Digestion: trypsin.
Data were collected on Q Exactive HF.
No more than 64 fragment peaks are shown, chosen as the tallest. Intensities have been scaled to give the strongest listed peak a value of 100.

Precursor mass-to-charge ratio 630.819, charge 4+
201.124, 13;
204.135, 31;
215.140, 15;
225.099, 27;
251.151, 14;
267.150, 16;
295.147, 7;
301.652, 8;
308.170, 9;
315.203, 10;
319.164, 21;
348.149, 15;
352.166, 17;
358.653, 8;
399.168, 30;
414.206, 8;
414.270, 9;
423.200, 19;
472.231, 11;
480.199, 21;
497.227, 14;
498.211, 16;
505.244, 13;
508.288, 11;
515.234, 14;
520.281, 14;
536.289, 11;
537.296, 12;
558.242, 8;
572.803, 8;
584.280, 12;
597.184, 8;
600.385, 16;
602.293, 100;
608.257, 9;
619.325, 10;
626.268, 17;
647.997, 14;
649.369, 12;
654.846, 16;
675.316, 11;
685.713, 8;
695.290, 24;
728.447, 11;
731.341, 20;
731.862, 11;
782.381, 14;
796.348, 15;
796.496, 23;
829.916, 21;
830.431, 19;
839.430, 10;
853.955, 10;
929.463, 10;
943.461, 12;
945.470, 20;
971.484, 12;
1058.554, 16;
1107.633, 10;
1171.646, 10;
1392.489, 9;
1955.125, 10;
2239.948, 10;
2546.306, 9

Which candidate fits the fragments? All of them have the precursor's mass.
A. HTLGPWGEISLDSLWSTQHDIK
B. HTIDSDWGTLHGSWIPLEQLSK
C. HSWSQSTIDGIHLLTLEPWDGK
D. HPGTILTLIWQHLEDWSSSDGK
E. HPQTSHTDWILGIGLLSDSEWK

The answer is C, HSWSQSTIDGIHLLTLEPWDGK. b and y ions with a match: 0 for A, 0 for B, 16 for C, 2 for D and 0 for E.

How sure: high, 99%
Peak annotations: 204.135 [y2+], 319.164 [y3+], 505.244 [y4+], 602.293 [y5+], 301.652 [y5++], 731.341 [y6+], 945.470 [y8+], 1058.554 [y9+], 1171.646 [y10+], 654.846 [y11++], 853.955 [y15++], 225.099 [b2+], 498.211 [b4+], 626.268 [b5+], 675.316 [b12++], 731.862 [b13++], 584.280 [y5-H2O+], 414.206 [y7-NH3++], 480.199 [b4-H2O+], 608.257 [b5-H2O+], 695.290 [b6-H2O+], 348.149 [b6-H2O++], 796.348 [b7-H2O+], 399.168 [b7-NH3++], 829.916 [b15-H2O++], 215.140 [int. TI], 251.151 [int. IH], 308.170 [int. GIH], 423.200 [int. DGIH]